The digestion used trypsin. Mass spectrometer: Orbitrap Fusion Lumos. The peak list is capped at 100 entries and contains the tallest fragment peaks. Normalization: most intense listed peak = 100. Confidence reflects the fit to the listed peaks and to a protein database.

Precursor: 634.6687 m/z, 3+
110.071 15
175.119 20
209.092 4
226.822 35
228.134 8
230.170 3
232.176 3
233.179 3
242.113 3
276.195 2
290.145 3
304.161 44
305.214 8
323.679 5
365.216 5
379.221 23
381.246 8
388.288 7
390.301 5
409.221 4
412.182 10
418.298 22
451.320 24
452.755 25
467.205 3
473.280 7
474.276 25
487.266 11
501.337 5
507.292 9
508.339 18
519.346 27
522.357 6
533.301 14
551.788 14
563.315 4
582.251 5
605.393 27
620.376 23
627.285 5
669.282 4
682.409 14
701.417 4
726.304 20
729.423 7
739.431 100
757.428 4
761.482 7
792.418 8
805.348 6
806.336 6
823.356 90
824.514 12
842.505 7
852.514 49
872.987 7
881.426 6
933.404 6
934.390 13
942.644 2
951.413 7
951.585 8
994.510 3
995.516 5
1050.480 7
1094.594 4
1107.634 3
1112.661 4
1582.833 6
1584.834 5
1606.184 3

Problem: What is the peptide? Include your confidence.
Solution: (tmtpro)-ITYGIVQPGSYDER
Estimated confidence: near certain, 99%
Not ruled out: none

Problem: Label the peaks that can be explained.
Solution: b4 (739.431), y7 (823.356), b5 (852.514), y2 (304.161), b2 (519.346), b1 (418.298), y1 (175.119), y6 (726.304), b3 (682.409), y8-NH3 (934.390), a5 (824.514), y7 2+ (412.182), whole tag (305.214), int VQ (228.134), b6 (951.585), y8 (951.413), y9 (1050.480), y8-H2O (933.404), y7-H2O (805.348), y7-NH3 (806.336), a1 (390.301), b2-H2O (501.337), y4 (582.251), y5 (669.282), y8-H2O 2+ (467.205), int PGS (242.113)

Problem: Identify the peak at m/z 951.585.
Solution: The peak at m/z 951.585 comes from b6, that is, the first 6 residues (ITYGIV), charge 1+.

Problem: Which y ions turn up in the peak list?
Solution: y1, y2, y4, y5, y6, y7, y8 and y9.

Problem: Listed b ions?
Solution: b1, b2, b3, b4, b5 and b6.

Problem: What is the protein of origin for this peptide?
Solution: Type I restriction-modification system, S subunit (hsdS, Q6MH62), residues 233 to 246.